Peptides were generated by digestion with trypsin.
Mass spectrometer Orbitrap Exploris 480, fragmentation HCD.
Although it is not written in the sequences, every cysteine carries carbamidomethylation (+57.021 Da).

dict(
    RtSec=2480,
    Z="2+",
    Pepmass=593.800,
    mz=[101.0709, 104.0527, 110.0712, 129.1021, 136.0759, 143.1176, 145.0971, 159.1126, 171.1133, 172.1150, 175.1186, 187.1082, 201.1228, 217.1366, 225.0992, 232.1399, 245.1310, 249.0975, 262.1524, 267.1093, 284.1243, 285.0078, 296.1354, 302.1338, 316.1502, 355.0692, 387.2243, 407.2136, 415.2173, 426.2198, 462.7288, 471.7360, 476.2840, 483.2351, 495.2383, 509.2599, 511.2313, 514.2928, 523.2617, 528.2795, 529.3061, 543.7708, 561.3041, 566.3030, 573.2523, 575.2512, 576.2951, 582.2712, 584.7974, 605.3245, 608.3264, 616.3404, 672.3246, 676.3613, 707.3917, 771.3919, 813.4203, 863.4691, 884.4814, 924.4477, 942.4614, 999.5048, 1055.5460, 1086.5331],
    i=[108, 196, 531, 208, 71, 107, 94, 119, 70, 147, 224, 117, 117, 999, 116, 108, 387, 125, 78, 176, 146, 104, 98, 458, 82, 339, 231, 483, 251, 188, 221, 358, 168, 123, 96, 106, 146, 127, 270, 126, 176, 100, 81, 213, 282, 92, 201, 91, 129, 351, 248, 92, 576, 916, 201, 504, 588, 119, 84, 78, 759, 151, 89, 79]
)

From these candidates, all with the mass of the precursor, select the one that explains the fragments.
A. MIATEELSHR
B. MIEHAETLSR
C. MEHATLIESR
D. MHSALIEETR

Answer B: MIEHAETLSR. Matched b and y ions stand at 6 for A, 14 for B, 4 for C and 3 for D.

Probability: 0.99
Annotated peaks: 175.1186: y1 | 262.1524: y2 | 476.2840: y4 | 605.3245: y5 | 676.3613: y6 | 813.4203: y7 | 407.2136: y7^2+ | 942.4614: y8 | 471.7360: y8^2+ | 1055.5460: y9 | 528.2795: y9^2+ | 245.1310: b2 | 511.2313: b4 | 582.2712: b5 | 924.4477: y8-18 | 462.7288: y8-18^2+ | 217.1366: a2 | 483.2351: a4 | 584.7974: p-18^2+ | 201.1228: int LS | 249.0975: int EH-18 | 267.1093: int EH | 104.0527: imm M | 110.0712: imm H
Another precursor seems to contribute: VSDIVVM[+15.9949]GHGR [z=2] - 187.1082: b2 | 232.1399: y2 | 302.1338: b3 | 415.2173: b4 | 426.2198: y4 | 573.2523: y5 | 672.3246: y6 | 771.3919: y7 | 884.4814: y8 | 999.5048: y9 | 1086.5331: y10